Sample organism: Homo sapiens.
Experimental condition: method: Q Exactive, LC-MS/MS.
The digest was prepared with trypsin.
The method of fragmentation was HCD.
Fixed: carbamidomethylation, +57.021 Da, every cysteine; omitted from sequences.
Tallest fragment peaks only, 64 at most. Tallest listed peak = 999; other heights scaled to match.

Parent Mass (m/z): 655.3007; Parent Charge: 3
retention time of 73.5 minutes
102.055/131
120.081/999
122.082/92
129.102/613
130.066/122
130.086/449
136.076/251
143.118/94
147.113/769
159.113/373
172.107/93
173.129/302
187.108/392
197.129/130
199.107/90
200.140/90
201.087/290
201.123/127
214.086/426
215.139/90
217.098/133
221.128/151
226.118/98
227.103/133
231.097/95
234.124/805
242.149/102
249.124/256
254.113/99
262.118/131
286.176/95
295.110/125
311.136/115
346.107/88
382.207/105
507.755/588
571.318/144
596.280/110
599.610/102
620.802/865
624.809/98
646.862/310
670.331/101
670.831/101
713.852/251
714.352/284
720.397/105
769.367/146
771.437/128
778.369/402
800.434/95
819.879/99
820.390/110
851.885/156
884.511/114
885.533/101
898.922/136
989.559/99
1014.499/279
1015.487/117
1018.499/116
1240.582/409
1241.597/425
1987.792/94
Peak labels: 147.11 y1+; 1014.50 y8+; 507.76 y8++; 1240.58 y10+; 620.80 y10++; 670.33 y11++; 713.85 y12++; 778.37 y13++; 262.12 b2+; 851.89 b14++; 129.10 y1-H2O+; 130.09 y1-NH3+; 769.37 y13-H2O++; 234.12 a2+; 159.11 internal-SV-CO; 187.11 internal-SV; 197.13 internal-VP; 199.11 internal-PE-CO; 227.10 internal-PE; 295.11 internal-FM(ox); 102.06 imm E; 120.08 imm F; 670.83 y11++ 13C; 714.35 y12++ 13C
Possible sequences:
1. NFM(ox)ESVPEPRPSEWDK, probability 0.99
Theoretical neutral mass: 1962.8782 Da; Intensity explained: 60%; From protein: Protein 4.1 (EPB41, P11171); Taxon: Homo sapiens; Neutral mass: 1962.880 Da; Residues whose order the peaks leave open: N1-F2, P7-E8, P9-W14